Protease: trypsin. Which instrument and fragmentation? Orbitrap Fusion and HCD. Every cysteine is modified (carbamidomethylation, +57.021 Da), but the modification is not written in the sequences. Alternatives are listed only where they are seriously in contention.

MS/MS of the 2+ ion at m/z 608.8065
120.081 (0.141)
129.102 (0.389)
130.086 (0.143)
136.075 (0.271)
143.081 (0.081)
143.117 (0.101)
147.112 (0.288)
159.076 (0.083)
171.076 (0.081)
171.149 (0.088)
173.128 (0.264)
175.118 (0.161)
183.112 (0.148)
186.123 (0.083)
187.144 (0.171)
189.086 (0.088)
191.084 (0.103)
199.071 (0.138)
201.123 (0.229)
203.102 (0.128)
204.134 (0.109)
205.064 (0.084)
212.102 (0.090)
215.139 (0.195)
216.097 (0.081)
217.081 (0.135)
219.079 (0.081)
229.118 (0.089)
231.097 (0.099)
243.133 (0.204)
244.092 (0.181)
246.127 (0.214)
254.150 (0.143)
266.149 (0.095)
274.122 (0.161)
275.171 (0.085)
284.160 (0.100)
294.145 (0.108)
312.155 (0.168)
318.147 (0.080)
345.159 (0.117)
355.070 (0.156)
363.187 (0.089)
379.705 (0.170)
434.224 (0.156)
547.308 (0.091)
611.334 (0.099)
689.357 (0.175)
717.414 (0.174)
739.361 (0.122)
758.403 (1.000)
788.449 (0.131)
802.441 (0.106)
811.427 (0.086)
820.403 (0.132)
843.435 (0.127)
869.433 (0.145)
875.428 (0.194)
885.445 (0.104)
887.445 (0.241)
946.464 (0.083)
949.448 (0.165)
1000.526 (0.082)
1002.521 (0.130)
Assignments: 758.403 y7; 129.102 y1-H2O; 147.112 y1; 887.445 y8; 379.705 y7^2; 312.155 b3-H2O; 434.224 y4; 869.433 y8-H2O; 130.086 y1-NH3; 199.071 b2-H2O; 217.081 b2; 204.134 y2; 547.308 y5; 189.086 a2; 186.123 y2-H2O; 1000.526 y9
Proposed sequence: ESIEPNLTEGK
Estimated confidence: confident, 99%
Not ruled out: none
Mods: none
Chemical formula: C51H85N13O21
Matched intensity: 35%
Neutral mass: 1215.598 Da
Residues the ladder does not order: E1-S2, P5-N6, T8-E9